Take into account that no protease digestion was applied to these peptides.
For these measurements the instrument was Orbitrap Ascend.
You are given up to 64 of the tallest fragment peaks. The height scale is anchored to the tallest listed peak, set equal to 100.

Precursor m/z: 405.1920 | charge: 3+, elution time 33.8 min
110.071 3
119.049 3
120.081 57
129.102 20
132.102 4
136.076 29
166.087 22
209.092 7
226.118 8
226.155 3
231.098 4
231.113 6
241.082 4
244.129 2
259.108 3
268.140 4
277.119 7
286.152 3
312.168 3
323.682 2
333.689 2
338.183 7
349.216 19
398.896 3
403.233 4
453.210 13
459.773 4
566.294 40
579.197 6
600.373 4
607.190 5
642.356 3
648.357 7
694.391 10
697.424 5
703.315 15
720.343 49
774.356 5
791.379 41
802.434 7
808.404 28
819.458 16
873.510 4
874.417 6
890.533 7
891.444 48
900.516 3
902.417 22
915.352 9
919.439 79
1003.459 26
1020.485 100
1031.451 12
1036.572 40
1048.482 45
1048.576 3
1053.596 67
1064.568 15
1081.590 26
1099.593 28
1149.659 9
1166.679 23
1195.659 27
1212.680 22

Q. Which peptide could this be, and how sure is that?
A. REYRDAQEF 0.99

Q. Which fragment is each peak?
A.
immonium F	120.081
immonium Y	136.076
y(1)	166.087
b(2)-H2O	268.140
y(2)-H2O	277.119
b(2)	286.152
b(5)-NH3	703.315
b(5)	720.343
b(6)-NH3	774.356
b(6)	791.379
a(7)	891.444
b(7)-NH3	902.417
b(7)	919.439
a(8)	1020.485
b(8)-NH3	1031.451
b(8)	1048.482

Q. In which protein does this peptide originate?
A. Bromodomain-containing protein 4 (BRD4, O60885), residues 410 to 418.

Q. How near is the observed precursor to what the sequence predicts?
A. Expected m/z 405.1914; deviation +1.5 ppm.